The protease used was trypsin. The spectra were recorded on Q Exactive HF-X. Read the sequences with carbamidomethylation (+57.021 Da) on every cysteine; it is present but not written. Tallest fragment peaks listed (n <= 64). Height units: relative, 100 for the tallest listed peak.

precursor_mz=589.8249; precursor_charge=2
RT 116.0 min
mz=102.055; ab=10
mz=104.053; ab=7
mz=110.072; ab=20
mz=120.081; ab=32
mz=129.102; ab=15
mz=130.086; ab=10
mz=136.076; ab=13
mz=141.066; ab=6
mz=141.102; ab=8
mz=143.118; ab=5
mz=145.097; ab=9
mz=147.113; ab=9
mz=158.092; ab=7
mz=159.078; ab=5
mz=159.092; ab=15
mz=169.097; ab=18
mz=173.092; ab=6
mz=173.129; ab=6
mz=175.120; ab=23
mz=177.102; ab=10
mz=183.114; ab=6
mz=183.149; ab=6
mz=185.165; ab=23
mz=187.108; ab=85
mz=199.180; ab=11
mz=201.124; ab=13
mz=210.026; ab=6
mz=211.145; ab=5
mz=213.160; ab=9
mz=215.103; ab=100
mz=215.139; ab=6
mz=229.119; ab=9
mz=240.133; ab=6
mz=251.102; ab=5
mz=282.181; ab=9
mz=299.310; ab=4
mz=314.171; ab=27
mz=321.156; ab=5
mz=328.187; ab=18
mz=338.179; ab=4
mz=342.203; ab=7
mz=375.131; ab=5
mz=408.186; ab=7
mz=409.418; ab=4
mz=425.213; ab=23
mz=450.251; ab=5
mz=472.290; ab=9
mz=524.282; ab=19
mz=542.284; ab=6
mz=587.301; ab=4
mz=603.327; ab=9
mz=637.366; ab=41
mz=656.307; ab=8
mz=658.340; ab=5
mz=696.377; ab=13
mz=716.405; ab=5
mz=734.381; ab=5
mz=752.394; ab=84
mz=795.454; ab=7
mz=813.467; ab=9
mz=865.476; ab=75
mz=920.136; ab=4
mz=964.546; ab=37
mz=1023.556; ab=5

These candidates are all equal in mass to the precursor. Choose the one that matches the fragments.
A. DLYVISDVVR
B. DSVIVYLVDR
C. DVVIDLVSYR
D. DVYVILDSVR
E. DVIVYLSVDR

C, peptide DVVIDLVSYR.

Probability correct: 99%
Explained peaks: 175.12 = y1, 338.18 = y2, 425.21 = y3, 524.28 = y4, 637.37 = y5, 752.39 = y6, 865.48 = y7, 964.55 = y8, 215.10 = b2, 314.17 = b3, 542.28 = b5, 158.09 = y1-NH3, 321.16 = y2-NH3, 408.19 = y3-NH3, 734.38 = y6-H2O, 187.11 = a2, 185.17 = internal VI-CO, 201.12 = internal ID-CO, 213.16 = internal VI, 229.12 = internal ID, 251.10 = internal SY, 328.19 = internal VID, 342.20 = internal IDL, 136.08 = immonium Y